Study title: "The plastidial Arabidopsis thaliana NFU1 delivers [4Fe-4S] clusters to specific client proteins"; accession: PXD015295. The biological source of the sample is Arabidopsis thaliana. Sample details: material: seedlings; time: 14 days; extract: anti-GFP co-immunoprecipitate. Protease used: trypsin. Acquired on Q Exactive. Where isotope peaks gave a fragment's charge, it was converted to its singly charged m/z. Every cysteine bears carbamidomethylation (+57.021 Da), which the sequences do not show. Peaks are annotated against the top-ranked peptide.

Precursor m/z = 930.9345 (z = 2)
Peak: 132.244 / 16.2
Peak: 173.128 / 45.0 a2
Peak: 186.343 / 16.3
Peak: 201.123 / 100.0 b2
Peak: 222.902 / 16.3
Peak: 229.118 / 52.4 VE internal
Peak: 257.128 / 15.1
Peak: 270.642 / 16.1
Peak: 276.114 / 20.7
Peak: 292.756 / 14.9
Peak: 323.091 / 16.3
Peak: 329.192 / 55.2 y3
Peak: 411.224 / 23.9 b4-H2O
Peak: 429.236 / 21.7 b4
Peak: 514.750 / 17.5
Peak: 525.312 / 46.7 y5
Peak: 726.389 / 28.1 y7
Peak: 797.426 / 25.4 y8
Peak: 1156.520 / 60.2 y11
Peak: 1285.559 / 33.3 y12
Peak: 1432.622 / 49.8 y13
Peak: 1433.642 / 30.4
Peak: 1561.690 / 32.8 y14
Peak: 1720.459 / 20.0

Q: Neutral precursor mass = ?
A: Take the m/z, subtract 1.00728, multiply what remains by 2, and you get 1859.854 Da.

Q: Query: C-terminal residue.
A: R, that is, arginine.

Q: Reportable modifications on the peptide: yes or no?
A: No, none to report.

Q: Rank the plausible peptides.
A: TVVEFEEDDASNPVGPR (prob. 0.99)